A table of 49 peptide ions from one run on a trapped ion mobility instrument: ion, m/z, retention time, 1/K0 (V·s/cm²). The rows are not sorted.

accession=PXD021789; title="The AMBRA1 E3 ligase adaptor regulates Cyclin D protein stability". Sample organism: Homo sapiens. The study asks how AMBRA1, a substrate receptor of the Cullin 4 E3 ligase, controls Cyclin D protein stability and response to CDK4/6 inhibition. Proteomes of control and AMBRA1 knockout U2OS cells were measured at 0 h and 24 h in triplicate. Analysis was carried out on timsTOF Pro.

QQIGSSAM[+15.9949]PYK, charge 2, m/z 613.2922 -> 1/K0 0.931, RT 6.8 min
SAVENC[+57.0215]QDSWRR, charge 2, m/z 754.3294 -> 1/K0 1.018, RT 6.8 min
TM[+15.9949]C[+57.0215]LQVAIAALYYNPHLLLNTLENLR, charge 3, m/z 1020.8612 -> 1/K0 1.097, RT 41.8 min
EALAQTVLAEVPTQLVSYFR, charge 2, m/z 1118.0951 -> 1/K0 1.241, RT 39.4 min
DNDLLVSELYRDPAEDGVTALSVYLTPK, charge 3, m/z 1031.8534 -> 1/K0 1.247, RT 36.5 min
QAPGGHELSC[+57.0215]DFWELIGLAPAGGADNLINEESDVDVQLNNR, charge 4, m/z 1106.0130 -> 1/K0 1.028, RT 37.6 min
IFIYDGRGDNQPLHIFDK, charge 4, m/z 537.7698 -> 1/K0 0.860, RT 23.8 min
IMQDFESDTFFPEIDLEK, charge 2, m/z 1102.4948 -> 1/K0 1.246, RT 31.7 min
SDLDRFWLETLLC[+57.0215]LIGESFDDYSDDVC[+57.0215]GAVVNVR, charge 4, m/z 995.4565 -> 1/K0 1.085, RT 47.1 min
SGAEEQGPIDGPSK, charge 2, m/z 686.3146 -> 1/K0 0.930, RT 6.2 min
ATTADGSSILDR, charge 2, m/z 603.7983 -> 1/K0 0.909, RT 10.9 min
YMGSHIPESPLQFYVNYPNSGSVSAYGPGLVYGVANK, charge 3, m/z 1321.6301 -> 1/K0 1.199, RT 32.2 min
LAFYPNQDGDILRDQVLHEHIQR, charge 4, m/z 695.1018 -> 1/K0 0.949, RT 22.9 min
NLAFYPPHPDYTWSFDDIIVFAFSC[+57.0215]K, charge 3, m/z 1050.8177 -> 1/K0 1.093, RT 43.0 min
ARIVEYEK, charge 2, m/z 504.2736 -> 1/K0 0.866, RT 4.7 min
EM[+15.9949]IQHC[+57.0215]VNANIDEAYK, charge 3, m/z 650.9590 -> 1/K0 0.866, RT 13.5 min
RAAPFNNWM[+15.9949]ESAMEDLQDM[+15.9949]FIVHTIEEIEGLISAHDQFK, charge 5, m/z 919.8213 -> 1/K0 1.108, RT 46.9 min
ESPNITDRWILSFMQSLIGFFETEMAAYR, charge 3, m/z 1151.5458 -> 1/K0 1.118, RT 47.2 min
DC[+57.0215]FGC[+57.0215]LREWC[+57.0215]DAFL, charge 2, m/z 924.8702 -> 1/K0 1.114, RT 33.6 min
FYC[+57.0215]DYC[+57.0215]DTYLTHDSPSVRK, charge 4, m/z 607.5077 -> 1/K0 0.875, RT 17.0 min
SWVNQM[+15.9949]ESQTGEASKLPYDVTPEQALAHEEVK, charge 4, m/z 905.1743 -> 1/K0 1.099, RT 22.5 min
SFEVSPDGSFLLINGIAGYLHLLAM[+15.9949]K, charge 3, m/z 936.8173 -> 1/K0 1.141, RT 45.7 min
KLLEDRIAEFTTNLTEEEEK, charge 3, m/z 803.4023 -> 1/K0 0.990, RT 24.1 min
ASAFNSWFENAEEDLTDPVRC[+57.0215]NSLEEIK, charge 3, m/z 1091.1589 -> 1/K0 1.113, RT 33.6 min
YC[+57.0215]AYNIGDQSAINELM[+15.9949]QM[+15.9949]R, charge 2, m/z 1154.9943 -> 1/K0 1.232, RT 21.8 min
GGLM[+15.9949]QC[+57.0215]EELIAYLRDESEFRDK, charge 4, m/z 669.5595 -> 1/K0 0.885, RT 27.2 min
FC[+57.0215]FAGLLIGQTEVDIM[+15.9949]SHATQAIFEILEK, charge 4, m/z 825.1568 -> 1/K0 1.036, RT 46.6 min
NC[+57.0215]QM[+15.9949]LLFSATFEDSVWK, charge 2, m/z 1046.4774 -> 1/K0 1.222, RT 30.8 min
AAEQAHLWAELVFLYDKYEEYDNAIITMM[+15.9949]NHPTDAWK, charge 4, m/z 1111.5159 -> 1/K0 1.158, RT 40.6 min
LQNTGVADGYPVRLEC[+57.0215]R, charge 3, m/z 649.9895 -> 1/K0 0.927, RT 16.9 min
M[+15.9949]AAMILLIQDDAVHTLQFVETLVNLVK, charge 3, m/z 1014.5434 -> 1/K0 1.255, RT 47.1 min
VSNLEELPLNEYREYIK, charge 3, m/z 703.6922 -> 1/K0 0.960, RT 25.8 min
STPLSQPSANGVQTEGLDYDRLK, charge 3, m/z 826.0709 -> 1/K0 0.983, RT 19.0 min
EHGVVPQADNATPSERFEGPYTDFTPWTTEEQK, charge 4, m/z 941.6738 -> 1/K0 0.949, RT 24.1 min
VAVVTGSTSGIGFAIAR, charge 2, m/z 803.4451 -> 1/K0 1.182, RT 23.1 min
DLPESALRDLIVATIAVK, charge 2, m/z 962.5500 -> 1/K0 1.227, RT 38.3 min
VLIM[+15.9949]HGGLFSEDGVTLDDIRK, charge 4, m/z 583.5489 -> 1/K0 0.899, RT 23.1 min
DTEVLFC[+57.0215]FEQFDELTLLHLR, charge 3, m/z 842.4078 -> 1/K0 1.034, RT 39.7 min
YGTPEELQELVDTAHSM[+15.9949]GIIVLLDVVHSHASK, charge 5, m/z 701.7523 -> 1/K0 0.940, RT 38.7 min
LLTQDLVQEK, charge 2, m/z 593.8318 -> 1/K0 0.957, RT 16.1 min
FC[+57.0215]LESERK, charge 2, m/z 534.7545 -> 1/K0 0.875, RT 7.3 min
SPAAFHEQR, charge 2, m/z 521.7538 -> 1/K0 0.857, RT 0.9 min
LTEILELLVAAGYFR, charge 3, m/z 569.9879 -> 1/K0 0.925, RT 42.2 min
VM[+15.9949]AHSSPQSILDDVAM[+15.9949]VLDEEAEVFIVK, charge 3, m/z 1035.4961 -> 1/K0 1.068, RT 46.5 min
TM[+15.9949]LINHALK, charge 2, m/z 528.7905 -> 1/K0 0.903, RT 8.8 min
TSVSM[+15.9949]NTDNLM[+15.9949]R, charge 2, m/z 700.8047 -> 1/K0 0.957, RT 6.7 min
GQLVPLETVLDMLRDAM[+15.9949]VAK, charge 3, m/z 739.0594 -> 1/K0 1.014, RT 41.3 min
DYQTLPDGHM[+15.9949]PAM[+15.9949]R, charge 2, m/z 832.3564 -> 1/K0 1.038, RT 9.7 min
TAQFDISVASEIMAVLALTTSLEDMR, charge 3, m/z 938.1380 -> 1/K0 1.180, RT 47.1 min